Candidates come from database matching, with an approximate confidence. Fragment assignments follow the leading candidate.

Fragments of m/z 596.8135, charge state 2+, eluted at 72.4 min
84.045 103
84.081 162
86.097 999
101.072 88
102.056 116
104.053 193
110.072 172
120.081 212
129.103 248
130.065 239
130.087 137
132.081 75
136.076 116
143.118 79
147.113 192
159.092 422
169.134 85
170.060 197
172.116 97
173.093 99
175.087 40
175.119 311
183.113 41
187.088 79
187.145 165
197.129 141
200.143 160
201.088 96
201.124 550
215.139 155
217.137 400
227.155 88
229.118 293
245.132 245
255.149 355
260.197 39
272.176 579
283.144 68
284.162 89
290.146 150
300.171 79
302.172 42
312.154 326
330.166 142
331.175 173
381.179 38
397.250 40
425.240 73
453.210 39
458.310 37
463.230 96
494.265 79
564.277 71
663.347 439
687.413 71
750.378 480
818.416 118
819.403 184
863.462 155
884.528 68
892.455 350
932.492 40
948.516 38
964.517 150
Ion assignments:
| m/z | ion |
|---|---|
| 175.119 | y1 |
| 290.146 | y2 |
| 453.210 | y3 |
| 663.347 | y5 |
| 750.378 | y6 |
| 863.462 | y7 |
| 964.517 | y8 |
| 229.118 | b2 |
| 330.166 | b3 |
| 312.154 | b3-H2O |
| 425.240 | b4-H2O |
| 201.124 | a2 |
| 302.172 | a3 |
| 86.097 | Imm-L/I |
| 136.076 | Imm-Y |
Peptide: DLTLSPLYDR, probability 99%
PTMs: none
Precursor mass error: -0.9 ppm
Backbone bonds with an ion: 7 of 9
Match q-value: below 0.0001
Protein's organism: Paracoccus denitrificans
Measured neutral mass: 1191.612 Da

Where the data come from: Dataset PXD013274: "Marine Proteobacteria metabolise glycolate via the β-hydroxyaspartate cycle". Sampled organism(s): Paracoccus denitrificans PD1222. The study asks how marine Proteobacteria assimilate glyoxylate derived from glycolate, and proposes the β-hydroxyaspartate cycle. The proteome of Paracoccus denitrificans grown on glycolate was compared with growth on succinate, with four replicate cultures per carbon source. Sample conditions: strain: PD1222; material: cells; time: mid-exponential phase; extract: SDS lysate, tryptic peptides (SP3). Digestion protease: trypsin. Instrument = Q Exactive.